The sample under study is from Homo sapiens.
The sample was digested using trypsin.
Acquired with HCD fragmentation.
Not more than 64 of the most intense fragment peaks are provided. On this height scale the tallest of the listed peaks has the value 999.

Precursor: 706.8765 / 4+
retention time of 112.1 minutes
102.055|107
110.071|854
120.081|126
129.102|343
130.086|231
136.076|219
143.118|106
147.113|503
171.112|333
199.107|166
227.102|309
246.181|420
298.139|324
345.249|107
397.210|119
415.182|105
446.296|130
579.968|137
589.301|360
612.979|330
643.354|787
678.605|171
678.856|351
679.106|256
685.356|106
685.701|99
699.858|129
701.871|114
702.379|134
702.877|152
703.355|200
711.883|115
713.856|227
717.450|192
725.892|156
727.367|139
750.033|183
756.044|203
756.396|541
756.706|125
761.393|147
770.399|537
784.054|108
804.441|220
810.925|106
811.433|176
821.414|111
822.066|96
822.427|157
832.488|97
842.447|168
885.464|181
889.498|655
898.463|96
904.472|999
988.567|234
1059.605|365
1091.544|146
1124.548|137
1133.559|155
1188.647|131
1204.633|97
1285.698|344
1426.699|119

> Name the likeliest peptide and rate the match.
IGQ(deam)DYKGRVSVPTHPEAVGDASLTVVK - probable

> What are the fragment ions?
y(1) (147.113) | y(2) (246.181) | y(3) (345.249) | y(4) (446.296) | y(7) (717.450) | y(9) (889.498) | y(10) (988.567) | y(11) (1059.605) | y(12) (1188.647) | y(13) (1285.698) | y(13)++ (643.354) | y(14)++ (711.883) | y(24)+++ (842.447) | y(25)+++ (885.464) | y(26)+++ (904.472) | y(26)++++ (678.605) | b(2) (171.112) | b(4) (415.182) | b(11) (1204.633) | b(13)++ (701.871) | b(14)++ (770.399) | b(16)+++ (589.301) | b(17)+++ (612.979) | b(20)+++ (703.355) | b(22)++ (1133.559) | b(22)+++ (756.044) | y(1)-H2O (129.102) | y(1)-NH3 (130.086) | y(14)-H2O++ (702.877) | b(14)-H2O++ (761.393) | b(22)-H2O++ (1124.548) | a(2) (143.118) | p-H2O++++ (702.379) | internal PT (199.107) | internal PE (227.102) | internal PEA (298.139) | internal PEAV (397.210) | imm(E) (102.055) | imm(H) (110.071) | imm(Y) (136.076) | y(26)++++ 13C (678.856) | y(26)++++ 13C2 (679.106)